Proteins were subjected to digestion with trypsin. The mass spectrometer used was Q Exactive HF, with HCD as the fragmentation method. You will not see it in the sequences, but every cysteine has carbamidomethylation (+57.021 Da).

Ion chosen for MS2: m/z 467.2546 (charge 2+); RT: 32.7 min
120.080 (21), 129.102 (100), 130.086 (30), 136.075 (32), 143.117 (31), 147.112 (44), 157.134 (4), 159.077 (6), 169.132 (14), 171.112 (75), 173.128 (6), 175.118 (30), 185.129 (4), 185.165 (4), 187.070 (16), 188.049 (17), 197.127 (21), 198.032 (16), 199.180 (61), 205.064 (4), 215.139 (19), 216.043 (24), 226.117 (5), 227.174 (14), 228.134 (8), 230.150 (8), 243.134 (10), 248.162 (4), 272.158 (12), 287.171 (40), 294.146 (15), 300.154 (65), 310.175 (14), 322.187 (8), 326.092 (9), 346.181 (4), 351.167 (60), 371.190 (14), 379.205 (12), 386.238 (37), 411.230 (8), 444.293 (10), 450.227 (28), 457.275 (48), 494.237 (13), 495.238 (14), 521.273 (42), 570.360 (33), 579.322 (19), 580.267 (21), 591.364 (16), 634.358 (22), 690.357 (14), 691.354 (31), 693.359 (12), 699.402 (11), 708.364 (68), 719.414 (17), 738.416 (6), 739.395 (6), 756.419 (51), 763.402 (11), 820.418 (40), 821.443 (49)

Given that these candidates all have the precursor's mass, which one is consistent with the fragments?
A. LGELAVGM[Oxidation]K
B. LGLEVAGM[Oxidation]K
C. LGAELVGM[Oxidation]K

A, i.e. LGELAVGM[Oxidation]K. The b and y ions that match come to 9 for A, 7 for B and 7 for C.

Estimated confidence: high
Peak identities: 129.102 is y1-H2O, 130.086 is y1-NH3, 143.117 is a2, 147.112 is y1, 171.112 is b2, 228.134 is internal-AVG, 230.150 is y2-CH4SO, 272.158 is a3, 287.171 is y3-CH4SO, 294.146 is y2, 300.154 is b3, 351.167 is y3, 371.190 is internal-GELA, 386.238 is y4-CH4SO, 457.275 is y5-CH4SO, 521.273 is y5, 570.360 is y6-CH4SO, 634.358 is y6, 699.402 is y7-CH4SO, 756.419 is y8-CH4SO, 763.402 is y7, 820.418 is y8